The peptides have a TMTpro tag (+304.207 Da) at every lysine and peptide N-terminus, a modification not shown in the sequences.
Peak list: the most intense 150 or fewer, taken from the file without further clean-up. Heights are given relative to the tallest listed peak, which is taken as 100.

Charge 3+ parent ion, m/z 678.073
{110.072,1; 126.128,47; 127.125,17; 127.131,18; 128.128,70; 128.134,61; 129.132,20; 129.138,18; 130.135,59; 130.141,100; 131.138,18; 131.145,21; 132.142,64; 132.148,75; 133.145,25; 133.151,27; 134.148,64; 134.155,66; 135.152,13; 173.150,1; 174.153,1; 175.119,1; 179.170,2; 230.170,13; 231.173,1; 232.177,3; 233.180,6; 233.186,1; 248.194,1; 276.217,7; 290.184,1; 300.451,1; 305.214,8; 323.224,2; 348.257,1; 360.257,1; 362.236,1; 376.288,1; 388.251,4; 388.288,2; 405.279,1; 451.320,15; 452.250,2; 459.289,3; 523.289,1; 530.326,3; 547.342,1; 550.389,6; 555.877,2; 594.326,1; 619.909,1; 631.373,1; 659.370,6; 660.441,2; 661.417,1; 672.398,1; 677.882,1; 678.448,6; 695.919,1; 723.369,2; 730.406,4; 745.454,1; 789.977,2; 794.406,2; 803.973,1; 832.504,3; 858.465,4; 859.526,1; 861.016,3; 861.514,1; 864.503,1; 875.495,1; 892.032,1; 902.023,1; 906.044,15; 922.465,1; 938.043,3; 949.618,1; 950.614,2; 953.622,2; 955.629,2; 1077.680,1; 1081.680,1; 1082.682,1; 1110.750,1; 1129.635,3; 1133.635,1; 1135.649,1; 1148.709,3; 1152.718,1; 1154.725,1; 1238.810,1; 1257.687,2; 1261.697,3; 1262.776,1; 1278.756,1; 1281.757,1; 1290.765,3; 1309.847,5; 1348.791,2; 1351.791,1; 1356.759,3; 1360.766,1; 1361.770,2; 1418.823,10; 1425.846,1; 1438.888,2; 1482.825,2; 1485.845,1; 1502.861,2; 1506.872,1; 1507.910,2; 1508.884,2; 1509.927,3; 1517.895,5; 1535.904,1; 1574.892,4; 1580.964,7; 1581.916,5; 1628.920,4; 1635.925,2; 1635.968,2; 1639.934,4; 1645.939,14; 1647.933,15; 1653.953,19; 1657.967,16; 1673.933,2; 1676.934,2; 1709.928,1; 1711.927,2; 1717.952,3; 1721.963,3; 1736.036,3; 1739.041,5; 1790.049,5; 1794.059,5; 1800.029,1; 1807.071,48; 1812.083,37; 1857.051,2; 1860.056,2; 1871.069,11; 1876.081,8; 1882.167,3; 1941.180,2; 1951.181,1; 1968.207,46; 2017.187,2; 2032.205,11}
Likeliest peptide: M(ox)AAEAQKQVK, 90%
Elemental formula: C70[13C]21H157N17[15N]6O25S
Backbone bonds with an ion: 8 of 9
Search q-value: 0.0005
Order not shown by the fragments: K7-Q8
Annotated peaks: 451.320 y1; 550.389 y2; 1110.750 y4; 555.877 y4++; 1238.810 y5; 619.909 y5++; 1309.847 y6; 1438.888 y7; 1509.927 y8; 1580.964 y9; 452.250 b1; 523.289 b2; 594.326 b3; 723.369 b4; 794.406 b5; 922.465 b6; 1482.825 b8; 660.441 y3-H2O; 661.417 y3-NH3; 459.289 b2-CH4SO; 530.326 b3-CH4SO; 659.370 b4-CH4SO; 730.406 b5-CH4SO; 858.465 b6-CH4SO; 1290.765 b7-CH4SO; 1418.823 b8-CH4SO; 1517.895 b9-CH4SO; 2032.205 prec; 305.214 cleaved tag; 126.128 reporter ion; 127.125 reporter ion; 127.131 reporter ion; 128.128 reporter ion; 128.134 reporter ion; 129.132 reporter ion; 129.138 reporter ion; 130.135 reporter ion; 130.141 reporter ion; 131.138 reporter ion; 131.145 reporter ion; 132.142 reporter ion; 132.148 reporter ion; 133.145 reporter ion; 133.151 reporter ion; 134.148 reporter ion; 134.155 reporter ion; 135.152 reporter ion

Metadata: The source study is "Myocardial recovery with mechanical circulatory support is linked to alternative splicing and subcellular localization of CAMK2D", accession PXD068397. Derived from Homo sapiens. Proteins were cut into peptides with trypsin. Recorded on Q Exactive HF-X. Processing: isotope clusters collapsed and converted to charge 1; other peaks left as measured.